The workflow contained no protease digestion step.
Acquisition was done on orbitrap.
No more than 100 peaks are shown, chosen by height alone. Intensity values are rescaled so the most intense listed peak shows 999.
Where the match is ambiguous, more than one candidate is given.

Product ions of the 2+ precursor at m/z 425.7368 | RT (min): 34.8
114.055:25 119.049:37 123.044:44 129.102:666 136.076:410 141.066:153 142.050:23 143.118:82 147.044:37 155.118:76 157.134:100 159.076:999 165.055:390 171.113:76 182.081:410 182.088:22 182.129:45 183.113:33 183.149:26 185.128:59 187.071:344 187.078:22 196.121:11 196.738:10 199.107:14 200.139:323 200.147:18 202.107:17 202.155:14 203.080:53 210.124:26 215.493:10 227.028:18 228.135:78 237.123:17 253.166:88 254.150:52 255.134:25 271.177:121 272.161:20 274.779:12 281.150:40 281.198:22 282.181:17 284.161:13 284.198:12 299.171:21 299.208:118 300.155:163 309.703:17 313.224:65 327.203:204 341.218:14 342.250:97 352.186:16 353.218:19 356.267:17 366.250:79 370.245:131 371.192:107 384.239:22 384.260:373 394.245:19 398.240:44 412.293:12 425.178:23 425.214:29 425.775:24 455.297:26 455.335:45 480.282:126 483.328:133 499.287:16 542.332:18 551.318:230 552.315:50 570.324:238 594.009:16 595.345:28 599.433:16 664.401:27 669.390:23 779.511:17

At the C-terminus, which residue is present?
Tyrosine, symbol Y.

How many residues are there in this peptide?
8 residues in total.

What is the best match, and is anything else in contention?
1. DALAKAVY [0.99]

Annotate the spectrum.
182.08: y1
281.15: y2
352.19: y3
480.28: y4
551.32: y5
664.40: y6
187.07: b2
300.16: b3
371.19: b4
499.29: b5
570.32: b6
669.39: b7
552.32: b6-H2O
159.08: a2
272.16: a3
542.33: a6
143.12: internal AV-CO
157.13: internal AL-CO
171.11: internal AV
185.13: internal AL
200.14: internal AK
271.18: internal AKA
299.21: internal KAV
313.22: internal LAK
370.25: internal AKAV
384.26: internal ALAK
136.08: immonium Y

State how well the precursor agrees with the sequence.
The theoretical value, m/z 425.7371, yields a relative error of -0.7 ppm.

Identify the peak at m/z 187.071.
The ion at m/z 187.071 is b2, corresponding to the first 2 residues (DA), charge 1+.